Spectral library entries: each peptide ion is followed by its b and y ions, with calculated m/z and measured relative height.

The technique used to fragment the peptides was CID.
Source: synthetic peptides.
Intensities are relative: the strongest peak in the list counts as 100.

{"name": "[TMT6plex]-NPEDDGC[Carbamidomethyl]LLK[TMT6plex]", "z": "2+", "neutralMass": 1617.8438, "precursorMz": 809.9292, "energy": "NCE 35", "mass": [344.213, 376.276, 441.266, 489.360, 570.308, 602.444, 638.326, 685.335, 762.474, 800.362, 819.496, 857.384, 934.523, 1017.414, 1049.550, 1130.499, 1178.592, 1243.583, 1275.645], "h": [47, 33, 2, 19, 15, 12, 12, 100, 5, 66, 96, 4, 85, 10, 17, 14, 4, 22, 84], "annotation": ["b1", "y1", "b2", "y2", "b3", "y3", "y9++", "b4", "y4", "b5", "y5", "b6", "y6", "b7", "y7", "b8", "y8", "b9", "y9"]}

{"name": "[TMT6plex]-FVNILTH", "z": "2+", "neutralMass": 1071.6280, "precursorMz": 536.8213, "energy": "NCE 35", "mass": [156.077, 257.124, 370.208, 377.239, 476.307, 483.293, 590.350, 696.404, 703.434, 816.518, 917.566], "h": [18, 34, 6, 3, 4, 2, 16, 1, 45, 88, 100], "annotation": ["y1", "y2", "y3", "b1", "b2", "y4", "b3", "y6", "b4", "b5", "b6"]}

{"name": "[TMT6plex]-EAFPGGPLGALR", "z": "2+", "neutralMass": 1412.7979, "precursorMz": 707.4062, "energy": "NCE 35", "mass": [359.213, 416.262, 430.250, 528.303, 577.318, 626.398, 674.371, 683.420, 731.393, 740.441, 788.414, 837.494, 984.562, 998.551, 1055.600, 1126.609, 1239.693], "h": [22, 2, 35, 5, 63, 4, 2, 4, 5, 7, 17, 100, 25, 6, 33, 10, 9], "annotation": ["b1", "y4", "b2", "y11++", "b3", "y6", "b4", "y7", "b5", "y8", "b6", "y9", "y10", "b8", "y11", "b10", "b11"]}

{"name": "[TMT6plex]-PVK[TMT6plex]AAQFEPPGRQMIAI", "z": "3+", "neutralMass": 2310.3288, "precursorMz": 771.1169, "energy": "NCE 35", "mass": [316.223, 392.278, 426.291, 427.797, 443.252, 463.315, 491.779, 527.345, 575.322, 600.879, 629.834, 665.400, 713.927, 729.382, 731.423, 762.453, 783.549, 788.445, 790.964, 854.586, 869.014, 885.497, 925.624, 933.044, 943.530, 982.550, 993.064, 998.564, 1053.682, 1055.106, 1090.624, 1111.593, 1200.750, 1258.661, 1329.793, 1386.720, 1457.757], "h": [1, 5, 3, 14, 1, 9, 7, 32, 2, 16, 2, 100, 13, 4, 3, 1, 1, 2, 1, 2, 13, 11, 4, 2, 5, 54, 1, 11, 4, 8, 6, 5, 1, 6, 7, 3, 2], "annotation": ["y3", "b3++", "b2", "b4++", "y8++", "b5++", "y9++", "b6++", "y5", "b7++", "y11++", "b8++", "b9++", "y13++", "y6", "b10++", "b3", "y7", "b11++", "b4", "b12++", "y8", "b5", "b13++", "y15++", "y9", "y16++", "b14++", "b6", "b15++", "b16++", "y10", "b7", "y11", "b8", "y12", "y13"]}

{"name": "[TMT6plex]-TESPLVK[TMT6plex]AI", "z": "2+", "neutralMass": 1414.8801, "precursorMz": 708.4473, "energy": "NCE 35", "mass": [330.236, 331.218, 435.305, 460.260, 478.821, 543.342, 547.292, 560.397, 607.381, 642.900, 644.345, 659.465, 757.429, 772.549, 856.498, 869.602, 956.634, 1085.677], "h": [1, 10, 2, 38, 1, 1, 32, 31, 100, 74, 24, 16, 15, 4, 23, 43, 36, 13], "annotation": ["y4++", "b1", "y6++", "b2", "y7++", "y8++", "b3", "y3", "b7++", "b8++", "b4", "y4", "b5", "y5", "b6", "y6", "y7", "y8"]}

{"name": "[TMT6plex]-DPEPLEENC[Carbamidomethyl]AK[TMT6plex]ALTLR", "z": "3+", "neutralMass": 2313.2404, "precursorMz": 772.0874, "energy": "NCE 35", "mass": [345.197, 389.251, 442.250, 501.337, 502.335, 571.292, 573.372, 581.352, 638.374, 702.895, 781.429, 823.958, 871.445, 872.485, 906.964, 910.472, 930.630, 937.006, 963.506, 985.533, 1001.667, 1014.030, 1039.515, 1070.572, 1153.557, 1161.698, 1275.740, 1404.783, 1812.920], "h": [25, 2, 1, 1, 2, 17, 4, 2, 17, 16, 3, 1, 7, 52, 10, 8, 2, 2, 9, 100, 2, 6, 6, 5, 1, 1, 2, 1, 1], "annotation": ["b1", "y3", "b2", "y7++", "y4", "b3", "y5", "y8++", "y9++", "y10++", "b5", "y12++", "b11++", "y13++", "b12++", "b6", "y6", "y14++", "b13++", "y15++", "y7", "b14++", "b7", "b15++", "b8", "y8", "y9", "y10", "b12"]}

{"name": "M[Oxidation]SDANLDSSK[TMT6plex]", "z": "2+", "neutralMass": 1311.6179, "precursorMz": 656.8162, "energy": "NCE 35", "mass": [235.075, 350.102, 376.276, 421.139, 446.750, 463.308, 482.269, 535.182, 539.783, 550.340, 583.299, 648.266, 665.367, 763.293, 778.451, 850.325, 892.494, 937.357, 963.531, 1078.558, 1165.590], "h": [6, 10, 25, 13, 2, 34, 1, 16, 1, 69, 1, 49, 100, 22, 46, 6, 38, 4, 16, 8, 1], "annotation": ["b2", "b3", "y1", "b4", "y6++", "y2", "y7++", "b5", "y8++", "y3", "y9++", "b6", "y4", "b7", "y5", "b8", "y6", "b9", "y7", "y8", "y9"]}

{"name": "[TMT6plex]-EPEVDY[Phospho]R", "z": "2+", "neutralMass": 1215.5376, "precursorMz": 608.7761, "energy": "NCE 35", "mass": [175.119, 359.213, 418.149, 429.673, 456.266, 533.176, 585.308, 632.244, 684.377, 761.287, 799.404, 858.339, 1042.433], "h": [2, 69, 92, 2, 2, 6, 21, 19, 13, 1, 97, 100, 9], "annotation": ["y1", "b1", "y2", "y6++", "b2", "y3", "b3", "y4", "b4", "y5", "b5", "y6", "b6"]}

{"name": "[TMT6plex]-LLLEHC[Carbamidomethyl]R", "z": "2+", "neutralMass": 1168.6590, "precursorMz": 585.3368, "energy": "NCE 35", "mass": [175.119, 301.129, 335.150, 343.254, 414.213, 418.266, 456.338, 472.209, 498.281, 569.422, 601.251, 698.465, 714.335, 827.419, 835.524, 995.555], "h": [6, 1, 7, 29, 2, 12, 29, 90, 10, 25, 11, 100, 27, 52, 22, 18], "annotation": ["y1", "y4++", "y2", "b1", "y6++", "b5++", "b2", "y3", "b6++", "b3", "y4", "b4", "y5", "y6", "b5", "b6"]}

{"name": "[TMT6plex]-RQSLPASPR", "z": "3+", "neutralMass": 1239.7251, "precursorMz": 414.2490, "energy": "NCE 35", "mass": [175.119, 193.639, 257.669, 264.150, 272.172, 301.185, 357.727, 359.204, 386.271, 406.253, 428.238, 430.241, 441.772, 485.288, 527.294, 533.814, 601.362, 640.378, 714.446, 727.410, 855.468, 882.536], "h": [9, 8, 7, 29, 6, 32, 24, 11, 8, 6, 5, 17, 22, 56, 100, 10, 3, 6, 6, 5, 2, 1], "annotation": ["y1", "b1++", "b2++", "y5++", "y2", "b3++", "b4++", "y3", "b1", "b5++", "y8++", "y4", "b6++", "b7++", "y5", "b8++", "b3", "y6", "b4", "y7", "y8", "b6"]}

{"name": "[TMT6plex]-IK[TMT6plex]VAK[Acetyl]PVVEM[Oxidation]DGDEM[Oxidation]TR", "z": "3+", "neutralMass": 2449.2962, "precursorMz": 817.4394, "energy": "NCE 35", "mass": [343.254, 350.760, 400.294, 423.202, 435.812, 493.681, 520.865, 552.245, 558.203, 569.392, 607.737, 618.926, 667.272, 668.460, 700.512, 705.797, 724.293, 732.981, 790.850, 799.581, 806.499, 839.320, 864.013, 870.618, 892.523, 950.037, 986.355, 1014.558, 1040.723, 1054.532, 1088.076, 1115.398, 1138.600, 1214.466, 1236.844, 1313.535, 1335.913, 1410.588], "h": [2, 4, 10, 3, 19, 1, 100, 20, 1, 6, 3, 70, 2, 60, 5, 25, 31, 44, 18, 13, 10, 11, 45, 10, 2, 32, 11, 8, 36, 4, 3, 22, 4, 14, 3, 3, 4, 20], "annotation": ["b1", "b2++", "b3++", "y3", "b4++", "y8++", "b5++", "y4", "y9++", "b6++", "y10++", "b7++", "y5", "b8++", "b2", "y12++", "y6", "b9++", "y13++", "b3", "b10++", "y7", "b11++", "b4", "b12++", "b13++", "y8", "b14++", "b5", "y16++", "b15++", "y9", "b16++", "y10", "b7", "y11", "b8", "y12"]}

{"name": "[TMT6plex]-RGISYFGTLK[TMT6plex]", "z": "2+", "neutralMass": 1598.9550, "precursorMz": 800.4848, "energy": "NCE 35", "mass": [376.276, 386.271, 443.293, 477.274, 489.360, 556.377, 590.407, 607.853, 612.851, 643.409, 647.429, 794.497, 806.472, 953.541, 957.561, 1010.562, 1044.593, 1111.610, 1157.677, 1214.698, 1224.694], "h": [77, 25, 5, 2, 32, 13, 17, 2, 8, 8, 38, 20, 7, 25, 17, 7, 33, 15, 10, 100, 57], "annotation": ["y1", "b1", "b2", "b6++", "y2", "b3", "y3", "y9++", "b9++", "b4", "y4", "y5", "b5", "b6", "y6", "b7", "y7", "b8", "y8", "y9", "b9"]}

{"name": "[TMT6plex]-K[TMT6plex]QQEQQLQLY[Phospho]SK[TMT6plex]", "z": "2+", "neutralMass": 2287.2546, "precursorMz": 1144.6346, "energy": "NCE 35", "mass": [376.276, 463.308, 587.428, 614.856, 658.844, 671.398, 706.337, 715.487, 735.427, 791.969, 819.422, 843.545, 851.424, 913.484, 947.480, 957.000, 972.588, 1060.564, 1100.646, 1228.705, 1316.681, 1341.789, 1445.724, 1469.848, 1573.782, 1582.932, 1701.841, 1825.961, 1912.993], "h": [23, 34, 56, 4, 1, 9, 46, 38, 24, 15, 60, 43, 4, 13, 6, 5, 100, 50, 63, 77, 1, 80, 8, 91, 1, 62, 2, 19, 8], "annotation": ["y1", "y2", "b1", "b6++", "y8++", "b7++", "y3", "b2", "b8++", "b9++", "y4", "b3", "y11++", "b10++", "y5", "b11++", "b4", "y6", "b5", "b6", "y8", "b7", "y9", "b8", "y10", "b9", "y11", "b10", "b11"]}